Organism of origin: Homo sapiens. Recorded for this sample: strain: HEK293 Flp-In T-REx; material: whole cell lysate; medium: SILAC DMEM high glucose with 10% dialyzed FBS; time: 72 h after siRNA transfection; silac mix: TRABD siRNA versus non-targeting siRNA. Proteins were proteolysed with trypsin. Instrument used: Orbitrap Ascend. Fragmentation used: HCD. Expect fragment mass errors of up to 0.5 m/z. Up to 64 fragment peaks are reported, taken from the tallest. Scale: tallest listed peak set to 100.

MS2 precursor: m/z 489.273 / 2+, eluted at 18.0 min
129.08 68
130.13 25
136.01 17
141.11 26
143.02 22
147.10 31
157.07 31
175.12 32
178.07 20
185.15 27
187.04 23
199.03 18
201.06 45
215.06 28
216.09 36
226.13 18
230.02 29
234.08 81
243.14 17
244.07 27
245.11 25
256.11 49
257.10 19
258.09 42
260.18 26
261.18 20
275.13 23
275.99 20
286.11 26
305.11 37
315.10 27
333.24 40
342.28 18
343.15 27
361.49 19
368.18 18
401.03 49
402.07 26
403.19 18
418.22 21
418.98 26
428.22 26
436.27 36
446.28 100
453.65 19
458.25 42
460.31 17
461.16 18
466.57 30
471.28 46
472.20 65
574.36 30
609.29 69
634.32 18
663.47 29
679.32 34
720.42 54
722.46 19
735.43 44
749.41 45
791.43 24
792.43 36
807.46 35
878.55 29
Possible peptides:
  AALLHGETR(+10) [probable]
Mods: a heavy SILAC label on R9
Theoretical neutral mass: 976.5329 Da
Intensity explained: 16%
Backbone bonds with an ion: 6 of 8
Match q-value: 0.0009
Species: Homo sapiens
Neutral mass: 976.531 Da
What each peak is:
y1 185.15
y2 286.11
y4 472.20
y5 609.29
y5++ 305.11
y6 722.46
y7++ 418.22
b2 143.02
b3 256.11